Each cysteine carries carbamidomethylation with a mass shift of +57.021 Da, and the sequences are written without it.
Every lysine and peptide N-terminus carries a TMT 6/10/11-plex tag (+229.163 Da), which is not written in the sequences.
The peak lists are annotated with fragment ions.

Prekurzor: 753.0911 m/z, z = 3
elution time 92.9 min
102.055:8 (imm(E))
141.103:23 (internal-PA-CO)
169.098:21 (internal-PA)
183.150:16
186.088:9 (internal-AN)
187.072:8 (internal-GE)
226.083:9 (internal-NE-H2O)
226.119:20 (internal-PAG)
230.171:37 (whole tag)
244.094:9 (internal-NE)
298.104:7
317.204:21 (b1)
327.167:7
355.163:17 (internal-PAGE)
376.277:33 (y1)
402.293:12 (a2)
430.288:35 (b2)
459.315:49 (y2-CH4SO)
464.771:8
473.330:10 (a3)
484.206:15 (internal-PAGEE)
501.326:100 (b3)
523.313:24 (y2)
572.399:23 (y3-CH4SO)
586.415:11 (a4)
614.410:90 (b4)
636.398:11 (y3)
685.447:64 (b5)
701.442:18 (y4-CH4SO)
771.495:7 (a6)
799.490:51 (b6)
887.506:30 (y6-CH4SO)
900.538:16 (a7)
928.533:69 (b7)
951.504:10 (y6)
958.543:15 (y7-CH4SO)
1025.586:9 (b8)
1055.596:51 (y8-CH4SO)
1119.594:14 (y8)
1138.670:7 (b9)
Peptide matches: {"SIAIANEPLPAGEEIM[+15.9949]K": "secure, 99%"}
PTMs: oxidation on M16 | Error: +3.3 ppm | Backbone bonds with an ion: 13 of 16 | Precursor neutral mass: 2256.251 Da

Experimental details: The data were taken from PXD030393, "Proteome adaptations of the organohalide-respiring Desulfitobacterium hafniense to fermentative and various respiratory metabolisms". Sample from Desulfitobacterium hafniense DCB-2. Sample conditions: strain: DCB-2; material: cells; extract: OFF-Gel peptide fraction; fraction: 01. Cleavage enzyme: trypsin. The spectra come from Orbitrap Fusion Lumos, and fragmentation was by HCD.